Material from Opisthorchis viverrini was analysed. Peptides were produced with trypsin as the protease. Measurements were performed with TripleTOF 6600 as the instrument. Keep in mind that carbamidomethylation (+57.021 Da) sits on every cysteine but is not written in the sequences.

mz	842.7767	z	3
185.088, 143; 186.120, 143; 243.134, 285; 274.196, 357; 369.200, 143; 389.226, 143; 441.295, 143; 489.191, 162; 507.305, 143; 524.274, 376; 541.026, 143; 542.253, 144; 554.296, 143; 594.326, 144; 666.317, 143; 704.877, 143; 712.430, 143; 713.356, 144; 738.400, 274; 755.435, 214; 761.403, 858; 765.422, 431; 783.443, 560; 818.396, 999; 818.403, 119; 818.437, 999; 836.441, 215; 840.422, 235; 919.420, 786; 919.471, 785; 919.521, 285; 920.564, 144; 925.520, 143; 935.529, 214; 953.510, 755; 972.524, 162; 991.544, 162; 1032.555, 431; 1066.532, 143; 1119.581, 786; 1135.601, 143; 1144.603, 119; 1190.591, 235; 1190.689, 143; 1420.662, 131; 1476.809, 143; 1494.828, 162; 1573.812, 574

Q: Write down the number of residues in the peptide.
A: Peptide length = 25 residues.

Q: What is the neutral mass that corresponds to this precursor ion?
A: Applying (m/z − 1.00728) × 3 yields 2525.308 Da.

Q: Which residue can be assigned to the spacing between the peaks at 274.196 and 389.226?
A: For a gap of 115.030, the match is aspartate (D), with residue mass 115.027.

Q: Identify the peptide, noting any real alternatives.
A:
- LEVSGPSIGLPSAQASLTGPQFDVR | 99%

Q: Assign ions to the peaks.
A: 243.134 is b2, 274.196 is y2, 389.226 is y3, 542.253 is internal PSAQAS, 755.435 is a8, 761.403 is y6, 765.422 is b8-H2O, 783.443 is b8, 818.403 is y7, 840.422 is b9, 919.471 is y8, 935.529 is b10-H2O, 953.510 is b10, 972.524 is y19^2, 1032.555 is y9, 1119.581 is y10, 1190.591 is y11, 1190.689 is b13-H2O, 1476.809 is b16-H2O, 1494.828 is b16, 1573.812 is y15

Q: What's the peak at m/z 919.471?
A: mz=919.471; ion=y8; description=the last 8 residues (TGPQFDVR), charge 1+

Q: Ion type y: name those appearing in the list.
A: y2, y3, y6, y7, y8, y9, y10, y11, y15 and y19.

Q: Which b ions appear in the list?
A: b2, b8, b9, b10 and b16.

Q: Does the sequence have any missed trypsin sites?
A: No.